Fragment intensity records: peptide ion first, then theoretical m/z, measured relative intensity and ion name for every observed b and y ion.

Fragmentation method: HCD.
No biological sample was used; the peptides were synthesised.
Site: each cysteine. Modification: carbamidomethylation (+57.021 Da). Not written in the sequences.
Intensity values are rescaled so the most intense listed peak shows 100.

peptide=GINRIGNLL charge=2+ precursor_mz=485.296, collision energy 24
132.102 31 y1+
171.113 17 b2+
245.186 26 y2+
285.156 11 b3+
359.229 3 y3+
363.206 14 b7++
400.243 1 y7++
416.250 4 y4+
419.748 33 b8++
441.257 23 b4+
529.334 6 y5+
554.341 26 b5+
611.362 12 b6+
685.436 7 y6+
725.405 100 b7+
799.478 68 y7+
838.489 64 b8+

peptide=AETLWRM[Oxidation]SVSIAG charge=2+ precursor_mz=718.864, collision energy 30
147.076 48 y2+
201.087 49 b2+
260.160 18 y3+
302.135 38 b3+
415.219 17 b4+
496.237 15 b8++
545.771 17 b9++
589.287 52 b10++
757.399 8 b6+
836.429 16 y8+
904.435 13 b7+
991.467 17 b8+
1022.509 15 y9+
1090.535 58 b9+
1177.567 100 b10+
1290.651 28 b11+

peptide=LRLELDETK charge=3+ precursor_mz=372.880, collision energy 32
147.113 27 y1+
248.160 56 y2+
256.663 4 b4++
270.192 51 b2+
377.203 11 y3+
383.277 22 b3+
492.230 48 y4+
502.275 3 y8++
512.319 100 b4+
605.314 13 y5+
625.403 5 b5+
734.357 1 y6+
740.430 4 b6+

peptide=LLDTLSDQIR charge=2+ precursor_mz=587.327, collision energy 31
175.119 6 y1+
227.175 22 b2+
288.203 3 y2+
342.202 10 b3+
416.262 11 y3+
443.250 6 b4+
531.289 8 y4+
618.321 47 y5+
731.405 22 y6+
832.452 30 y7+
947.479 100 y8+
1060.563 12 y9+